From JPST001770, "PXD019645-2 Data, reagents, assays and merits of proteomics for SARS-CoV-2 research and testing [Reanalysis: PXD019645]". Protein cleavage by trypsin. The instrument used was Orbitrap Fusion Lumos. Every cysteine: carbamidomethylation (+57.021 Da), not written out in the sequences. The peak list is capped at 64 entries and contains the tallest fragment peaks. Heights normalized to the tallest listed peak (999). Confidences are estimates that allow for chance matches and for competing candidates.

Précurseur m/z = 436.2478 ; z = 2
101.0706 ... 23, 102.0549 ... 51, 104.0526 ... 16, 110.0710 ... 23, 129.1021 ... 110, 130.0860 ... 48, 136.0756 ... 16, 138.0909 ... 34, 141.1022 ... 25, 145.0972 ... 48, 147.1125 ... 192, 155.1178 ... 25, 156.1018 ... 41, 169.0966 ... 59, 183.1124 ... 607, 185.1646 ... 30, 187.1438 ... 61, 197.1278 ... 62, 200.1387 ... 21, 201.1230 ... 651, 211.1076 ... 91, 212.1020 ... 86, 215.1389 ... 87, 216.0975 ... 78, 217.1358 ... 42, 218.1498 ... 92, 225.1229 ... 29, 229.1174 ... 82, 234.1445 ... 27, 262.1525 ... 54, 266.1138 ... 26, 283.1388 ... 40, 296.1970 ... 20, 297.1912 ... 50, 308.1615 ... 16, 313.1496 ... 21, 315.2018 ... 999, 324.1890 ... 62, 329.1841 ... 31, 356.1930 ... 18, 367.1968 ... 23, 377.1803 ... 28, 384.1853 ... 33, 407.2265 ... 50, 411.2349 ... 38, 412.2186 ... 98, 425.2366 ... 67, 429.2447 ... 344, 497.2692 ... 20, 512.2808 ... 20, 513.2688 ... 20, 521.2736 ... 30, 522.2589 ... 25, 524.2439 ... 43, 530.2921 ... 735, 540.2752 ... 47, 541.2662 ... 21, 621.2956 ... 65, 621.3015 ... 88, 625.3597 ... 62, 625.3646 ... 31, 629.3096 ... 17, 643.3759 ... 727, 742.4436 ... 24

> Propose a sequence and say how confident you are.
- EVLTNPAK: 99%

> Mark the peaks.
147.1125: y1
218.1498: y2
315.2018: y3
429.2447: y4
530.2921: y5
643.3759: y6
742.4436: y7
229.1174: b2
129.1021: y1-H2O
130.0860: y1-NH3
200.1387: y2-H2O
297.1912: y3-H2O
411.2349: y4-H2O
412.2186: y4-NH3
512.2808: y5-H2O
513.2688: y5-NH3
625.3646: y6-H2O
211.1076: b2-H2O
324.1890: b3-H2O
425.2366: b4-H2O
102.0549: a1
201.1230: a2
141.1022: internal-PA-CO
169.0966: internal-PA
187.1438: internal-LT-CO
197.1278: internal-LT-H2O
212.1020: internal-NP
215.1389: internal-LT
216.0975: internal-TN
283.1388: internal-NPA
313.1496: internal-TNP
329.1841: internal-LTN
384.1853: internal-TNPA

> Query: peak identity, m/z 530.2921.
That peak, m/z 530.2921, is y5: the last 5 residues (TNPAK), charge 1+.